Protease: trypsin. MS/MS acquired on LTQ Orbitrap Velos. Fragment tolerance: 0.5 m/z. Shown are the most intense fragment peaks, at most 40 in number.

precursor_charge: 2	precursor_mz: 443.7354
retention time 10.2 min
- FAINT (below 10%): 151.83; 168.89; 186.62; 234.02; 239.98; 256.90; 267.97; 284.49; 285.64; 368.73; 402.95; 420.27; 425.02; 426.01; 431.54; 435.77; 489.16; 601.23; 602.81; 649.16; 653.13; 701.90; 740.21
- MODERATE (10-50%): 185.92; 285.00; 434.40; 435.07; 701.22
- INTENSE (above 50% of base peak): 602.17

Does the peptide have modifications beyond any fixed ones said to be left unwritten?
Nope.

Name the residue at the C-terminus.
Lysine, K.

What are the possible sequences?
  GQVPDGVSK (0.98)

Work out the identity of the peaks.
{"168.89": "b2-17", "185.92": "b2", "234.02": "y2", "285.00": "b3", "434.40": "prec-18^2", "602.17": "y6", "653.13": "b7", "701.22": "y7", "740.21": "b8"}

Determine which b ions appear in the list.
b2, b3, b7 and b8.

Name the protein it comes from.
Apolipoprotein B-100 (APOB, P04114), residues 724 to 732.

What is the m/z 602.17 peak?
What appears at m/z 602.17 is y6, namely the last 6 residues (PDGVSK), charge 1+.